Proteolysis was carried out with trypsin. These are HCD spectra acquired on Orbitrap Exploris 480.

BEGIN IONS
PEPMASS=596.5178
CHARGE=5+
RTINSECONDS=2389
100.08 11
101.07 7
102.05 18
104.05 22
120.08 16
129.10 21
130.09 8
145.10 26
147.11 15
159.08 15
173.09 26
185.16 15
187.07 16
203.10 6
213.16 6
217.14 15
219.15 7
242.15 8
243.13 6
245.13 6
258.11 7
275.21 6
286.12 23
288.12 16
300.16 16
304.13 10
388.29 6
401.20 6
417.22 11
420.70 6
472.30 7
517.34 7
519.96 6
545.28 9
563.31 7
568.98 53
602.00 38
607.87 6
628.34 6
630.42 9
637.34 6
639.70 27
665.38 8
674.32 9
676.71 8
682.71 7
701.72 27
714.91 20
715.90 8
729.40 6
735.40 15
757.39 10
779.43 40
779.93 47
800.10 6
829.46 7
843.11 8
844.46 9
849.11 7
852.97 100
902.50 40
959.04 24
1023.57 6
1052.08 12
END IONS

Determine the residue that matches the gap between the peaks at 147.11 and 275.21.
Observed difference: 128.10. Matching residue: lysine (K). Residue mass: 128.09.

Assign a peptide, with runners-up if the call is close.
ATMLQETTGELVFEVDRDANKIEIKK
Chance of being right: 99%

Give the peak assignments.
101.07 -> imm Q; 102.05 -> imm E; 104.05 -> imm M; 120.08 -> imm F; 129.10 -> y1-H2O+; 130.09 -> y1-NH3+; 145.10 -> a2+; 147.11 -> y1+; 159.08 -> int TG; 173.09 -> b2+; 185.16 -> int LV-CO; 187.07 -> int GE; 203.10 -> int TT; 213.16 -> int LV; 217.14 -> int ML-CO; 242.15 -> int LQ; 243.13 -> int EL; 245.13 -> int ML; 258.11 -> int QE; 275.21 -> y2+; 286.12 -> b3-H2O+; 288.12 -> int TGE; 300.16 -> int GEL; 304.13 -> b3+; 388.29 -> y3+; 401.20 -> int TGEL; 417.22 -> b4+; 472.30 -> y8++; 517.34 -> y4+; 519.96 -> y13+++; 545.28 -> b5+; 568.98 -> y14+++; 602.00 -> y15+++; 607.87 -> y10++; 630.42 -> y5+; 639.70 -> y16+++; 665.38 -> y11++; 674.32 -> b6+; 682.71 -> y17+++; 701.72 -> y18+++; 714.91 -> y12++; 735.40 -> y19+++; 779.43 -> y13++; 844.46 -> y14-NH3++; 852.97 -> y14++; 902.50 -> y15++; 959.04 -> y16++; 1023.57 -> y17++; 1052.08 -> y18++

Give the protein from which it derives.
Large ribosomal subunit protein uL23 (rplW, B2UMT8), residues 17 to 42.